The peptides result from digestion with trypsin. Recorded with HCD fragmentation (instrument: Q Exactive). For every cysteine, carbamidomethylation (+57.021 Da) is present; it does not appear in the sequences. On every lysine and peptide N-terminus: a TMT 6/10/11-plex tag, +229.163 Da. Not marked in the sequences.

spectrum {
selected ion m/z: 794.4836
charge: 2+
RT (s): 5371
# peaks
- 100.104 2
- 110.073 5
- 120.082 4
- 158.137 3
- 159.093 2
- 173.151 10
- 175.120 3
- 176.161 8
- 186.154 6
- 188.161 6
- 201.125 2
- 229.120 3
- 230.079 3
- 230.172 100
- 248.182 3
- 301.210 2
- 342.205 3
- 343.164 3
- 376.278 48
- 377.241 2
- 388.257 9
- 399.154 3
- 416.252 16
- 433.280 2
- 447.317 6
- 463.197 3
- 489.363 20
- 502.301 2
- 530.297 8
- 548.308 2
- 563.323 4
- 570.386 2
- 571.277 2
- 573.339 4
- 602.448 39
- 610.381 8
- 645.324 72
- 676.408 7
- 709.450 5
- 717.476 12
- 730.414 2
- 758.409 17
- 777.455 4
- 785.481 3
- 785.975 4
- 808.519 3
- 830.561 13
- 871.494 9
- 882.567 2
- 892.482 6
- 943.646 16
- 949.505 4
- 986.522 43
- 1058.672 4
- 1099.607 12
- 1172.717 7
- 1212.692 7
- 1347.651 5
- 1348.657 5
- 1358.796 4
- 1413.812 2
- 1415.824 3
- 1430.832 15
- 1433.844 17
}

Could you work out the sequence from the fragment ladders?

The precursor at m/z 794.4836, charge 2+, has a neutral mass of 1586.953 Da.

y ladder as read from the C-terminus, with water plus a proton (19.018) as the base:
y1 376.278: +357.260 = K(+229.16)
y2 489.363: +113.085 = L/I
y3 602.448: +113.085 = L/I
y4 717.476: +115.028 = D
y5 830.561: +113.085 = L/I
y6 943.646: +113.085 = L/I
y7 1058.672: +115.026 = D
y8 1172.717: +114.045 = N
Gap between the last y ion and the whole peptide (MH+): 415.24 = W with the terminal +229.16

b ions in order from the N-terminus, measured from a proton (1.007):
b1 416.252: +415.245 = W with the terminal +229.16
b2 530.297: +114.045 = N
b3 645.324: +115.027 = D
b4 758.409: +113.085 = L/I
b5 871.494: +113.085 = L/I
b6 986.522: +115.028 = D
b7 1099.607: +113.085 = L/I
b8 1212.692: +113.085 = L/I
From the last b ion to the whole peptide (MH+ - H2O): 357.26 = K(+229.16)

The matched peptide is WNDILDLLK, calculated mass 1586.944 Da. The masses do not tell L from I, so that choice is not read from the ladders.

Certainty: firm
Fragment ions: immonium W at 159.093, internal DI-CO at 201.125, internal DI at 229.120, internal ND at 230.079, tag ion at 230.172, internal DIL at 342.205, internal NDI at 343.164, y1 at 376.278, a1 at 388.257, b1 at 416.252, y2 at 489.363, a2 at 502.301, b2 at 530.297, y3 at 602.448, b3 at 645.324, y4 at 717.476, a4 at 730.414, b4 at 758.409, precursor-H2O^2 at 785.481, precursor-NH3^2 at 785.975, y5 at 830.561, b5 at 871.494, y6 at 943.646, b6 at 986.522, y7 at 1058.672, b7 at 1099.607, y8 at 1172.717, b8 at 1212.692